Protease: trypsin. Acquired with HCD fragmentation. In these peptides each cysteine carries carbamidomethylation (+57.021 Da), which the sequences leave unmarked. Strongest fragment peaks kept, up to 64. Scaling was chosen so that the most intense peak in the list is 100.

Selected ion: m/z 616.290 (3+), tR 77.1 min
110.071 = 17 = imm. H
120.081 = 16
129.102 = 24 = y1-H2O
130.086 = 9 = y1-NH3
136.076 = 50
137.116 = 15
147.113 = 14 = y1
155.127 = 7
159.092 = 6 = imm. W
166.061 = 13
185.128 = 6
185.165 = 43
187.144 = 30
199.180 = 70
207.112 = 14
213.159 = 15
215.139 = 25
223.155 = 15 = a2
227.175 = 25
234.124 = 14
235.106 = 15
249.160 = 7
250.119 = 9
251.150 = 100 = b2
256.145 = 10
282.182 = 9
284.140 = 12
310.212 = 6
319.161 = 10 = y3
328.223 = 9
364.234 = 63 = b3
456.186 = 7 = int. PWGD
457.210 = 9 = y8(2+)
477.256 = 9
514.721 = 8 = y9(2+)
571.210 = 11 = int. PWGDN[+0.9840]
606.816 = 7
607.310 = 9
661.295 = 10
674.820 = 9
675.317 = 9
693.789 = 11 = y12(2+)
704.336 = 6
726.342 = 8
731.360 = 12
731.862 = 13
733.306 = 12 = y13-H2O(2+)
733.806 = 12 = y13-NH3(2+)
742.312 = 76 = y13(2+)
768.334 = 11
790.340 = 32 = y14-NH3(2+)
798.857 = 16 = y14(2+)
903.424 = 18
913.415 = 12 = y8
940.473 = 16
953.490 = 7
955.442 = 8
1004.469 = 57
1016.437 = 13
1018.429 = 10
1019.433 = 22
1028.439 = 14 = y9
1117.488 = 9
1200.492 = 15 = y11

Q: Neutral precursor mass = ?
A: The value is 1845.848 Da, the product of (m/z − 1.00728) and 3.

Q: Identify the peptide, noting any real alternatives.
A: LHIPWGDN[+0.9840]SNQQHGDK (0.98)

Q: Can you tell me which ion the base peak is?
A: At m/z 251.150 the ion is b2, which denotes the first 2 residues (LH), charge 1+.

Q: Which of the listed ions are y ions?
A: y1, y3, y8, y9, y11, y12, y13 and y14.

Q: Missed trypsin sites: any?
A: No site was missed.